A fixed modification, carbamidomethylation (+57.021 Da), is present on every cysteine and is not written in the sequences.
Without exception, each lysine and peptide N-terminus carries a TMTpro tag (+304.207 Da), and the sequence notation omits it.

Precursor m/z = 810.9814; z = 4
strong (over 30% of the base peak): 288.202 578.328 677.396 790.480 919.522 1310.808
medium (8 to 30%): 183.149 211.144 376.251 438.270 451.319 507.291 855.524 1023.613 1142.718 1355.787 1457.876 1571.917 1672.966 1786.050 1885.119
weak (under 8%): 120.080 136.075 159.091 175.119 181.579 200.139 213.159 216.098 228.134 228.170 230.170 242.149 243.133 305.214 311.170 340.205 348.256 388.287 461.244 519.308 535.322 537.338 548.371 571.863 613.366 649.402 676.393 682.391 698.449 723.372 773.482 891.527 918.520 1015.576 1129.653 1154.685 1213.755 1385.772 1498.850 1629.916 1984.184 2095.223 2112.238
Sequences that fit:
  AMAVLEPLQVVITNFPAPKPLDIR: firm
PTMs: only the fixed ones | Theoretical neutral mass: 3239.8965 Da | Error: -0.0 ppm | Bond coverage: 19 of 23 | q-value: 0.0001 | Species: Mus musculus | Measured neutral mass: 3239.896 Da
Matched peaks: b4 at 677.396, b6 at 919.522, y9 at 1310.808, b5 at 790.480, b3 at 578.328, y2 at 288.202, y12 at 1672.966, y13 at 1786.050, y14 at 1885.119, int(PL-CO) at 183.149, y10 at 1457.876, y7 at 1142.718, int(PLQV) at 438.270, int(PL) at 211.144, y11 at 1571.917, b1 at 376.251, b2 at 507.291, int(PKPLD) at 855.524, y7++ at 571.863, y15 at 1984.184, y1 at 175.119, imm F at 120.080, int(LE) at 243.133, cleaved tag at 305.214, y5 at 613.366, int(LQ) at 242.149, int(QV) at 228.134, int(TN) at 216.098, int(QV-CO) at 200.139, b8 at 1129.653, a6 at 891.527, int(PLQVV) at 537.338, a4 at 649.402, int(PAPK) at 698.449, int(VL) at 213.159, y16-NH3 at 2095.223, y8 at 1213.755, y16 at 2112.238, a1 at 348.256

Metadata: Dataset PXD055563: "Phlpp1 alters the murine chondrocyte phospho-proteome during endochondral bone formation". Taxonomy: Mus musculus. Conditions of this sample: material: chondrocytes; extract: total protein (unenriched); fraction: 04. Digested with trypsin. Instrument of acquisition: Orbitrap Fusion Lumos.